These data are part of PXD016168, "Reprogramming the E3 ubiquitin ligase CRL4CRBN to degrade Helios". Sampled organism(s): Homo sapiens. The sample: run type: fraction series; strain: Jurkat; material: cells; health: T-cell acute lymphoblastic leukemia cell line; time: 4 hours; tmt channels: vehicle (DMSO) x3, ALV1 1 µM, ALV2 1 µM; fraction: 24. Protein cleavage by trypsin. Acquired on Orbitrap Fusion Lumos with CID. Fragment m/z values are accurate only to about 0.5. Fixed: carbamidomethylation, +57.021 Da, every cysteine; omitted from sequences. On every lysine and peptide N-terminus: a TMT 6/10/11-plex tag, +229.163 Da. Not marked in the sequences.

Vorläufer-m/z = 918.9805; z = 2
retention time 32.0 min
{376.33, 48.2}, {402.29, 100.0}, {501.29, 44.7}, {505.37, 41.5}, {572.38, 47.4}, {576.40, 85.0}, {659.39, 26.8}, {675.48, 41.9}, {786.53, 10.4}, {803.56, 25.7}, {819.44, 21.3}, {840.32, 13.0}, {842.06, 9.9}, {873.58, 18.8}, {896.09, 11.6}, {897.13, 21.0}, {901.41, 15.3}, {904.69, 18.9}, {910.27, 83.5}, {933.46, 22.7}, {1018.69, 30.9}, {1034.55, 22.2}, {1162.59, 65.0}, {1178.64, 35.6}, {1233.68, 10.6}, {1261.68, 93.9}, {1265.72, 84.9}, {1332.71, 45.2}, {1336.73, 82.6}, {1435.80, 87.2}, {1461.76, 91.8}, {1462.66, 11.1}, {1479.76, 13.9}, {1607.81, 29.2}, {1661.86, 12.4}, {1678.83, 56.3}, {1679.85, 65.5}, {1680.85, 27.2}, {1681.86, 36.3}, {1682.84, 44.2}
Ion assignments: 376.33 [y(1)], 402.29 [b(2)], 501.29 [b(3)], 505.37 [y(2)], 572.38 [b(4)], 576.40 [y(3)], 659.39 [b(5)], 675.48 [y(4)], 786.53 [y(5)-NH3], 803.56 [y(5)], 819.44 [b(6)], 904.69 [y(6)], 910.27 [parent-H2O++], 933.46 [b(7)], 1018.69 [y(7)], 1034.55 [b(8)], 1162.59 [b(9)], 1178.64 [y(8)], 1233.68 [a(10)], 1261.68 [b(10)], 1265.72 [y(9)], 1332.71 [b(11)], 1336.73 [y(10)], 1435.80 [y(11)], 1461.76 [b(12)], 1462.66 [b(12) 13C]
Candidate peptides:
- GDVASCNTQVAEK (0.99)
Monoisotopic mass: 1835.9453 Da
Precursor mass error: +0.6 ppm
Intensity explained: 77%
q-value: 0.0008